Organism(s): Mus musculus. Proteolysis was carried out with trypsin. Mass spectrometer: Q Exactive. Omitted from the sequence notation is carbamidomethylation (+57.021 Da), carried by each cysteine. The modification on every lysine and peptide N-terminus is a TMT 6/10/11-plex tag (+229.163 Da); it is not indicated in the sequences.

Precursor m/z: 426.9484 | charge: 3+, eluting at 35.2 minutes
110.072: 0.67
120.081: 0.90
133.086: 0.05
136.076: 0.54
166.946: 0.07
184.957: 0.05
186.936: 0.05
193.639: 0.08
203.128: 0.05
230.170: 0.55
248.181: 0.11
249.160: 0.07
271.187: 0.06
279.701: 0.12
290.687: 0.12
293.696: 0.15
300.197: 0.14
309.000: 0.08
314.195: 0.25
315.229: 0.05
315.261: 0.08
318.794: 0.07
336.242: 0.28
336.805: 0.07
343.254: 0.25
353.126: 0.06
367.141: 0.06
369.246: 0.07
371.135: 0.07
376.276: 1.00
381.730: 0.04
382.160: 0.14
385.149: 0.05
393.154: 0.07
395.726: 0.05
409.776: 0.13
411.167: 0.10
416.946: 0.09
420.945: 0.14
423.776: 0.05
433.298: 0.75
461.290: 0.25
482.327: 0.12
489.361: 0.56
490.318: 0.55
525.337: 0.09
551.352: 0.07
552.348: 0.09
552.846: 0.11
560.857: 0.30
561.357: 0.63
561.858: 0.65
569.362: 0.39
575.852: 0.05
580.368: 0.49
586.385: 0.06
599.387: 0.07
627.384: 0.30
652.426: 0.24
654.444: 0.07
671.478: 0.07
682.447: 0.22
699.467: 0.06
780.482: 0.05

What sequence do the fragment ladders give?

The precursor's neutral mass is 1277.823 Da, given m/z 426.9484 and charge 3+.

Starting from water plus a proton (19.018), the y series reads from the C-terminus:
y1 376.276: +357.258 = K(+229.16)
y2 433.298: +57.022 = G
y3 580.368: +147.070 = F
y5 780.482: +200.114 = a gap, perhaps L/I + S, or T + V
Going from the last y ion to the whole peptide (MH+): 498.35 = a gap, perhaps L/I + R, after taking off the terminal +229.16

The b-ion series, read from the N-terminus, with a start of 1.007 (one proton):
b 586.385: +585.378 = an unresolved gap
b 699.467: +113.082 = L/I
MH+ minus water minus the last b ion: 561.35 = an unresolved gap

Given the precursor mass, the b ion at 586.385 and the y ion at 780.482 break bonds that are 87.03 apart: S

The steps fix [498.35]SLFGK, where a mass stands for residues that they leave open. Each L may be isoleucine.

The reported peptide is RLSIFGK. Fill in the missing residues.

(+229.16)-RL weighs 498.348, for the gap of 498.35.
Its calculated mass is 1277.823 Da, and the precursor gives 1277.823.

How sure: 98%
Ions assigned: y1 = 376.276, imm F = 120.081, y2 = 433.298, cleaved tag = 230.170, y3 = 580.368, b3-17 = 569.362, b4-17 = 682.447, b3(2+) = 293.696, parent-18(3+) = 420.945, y3(2+) = 290.687, b2-17 = 482.327, b1(2+) = 193.639, a4 = 671.478, b4 = 699.467, b3 = 586.385, y5 = 780.482, b5(2+) = 423.776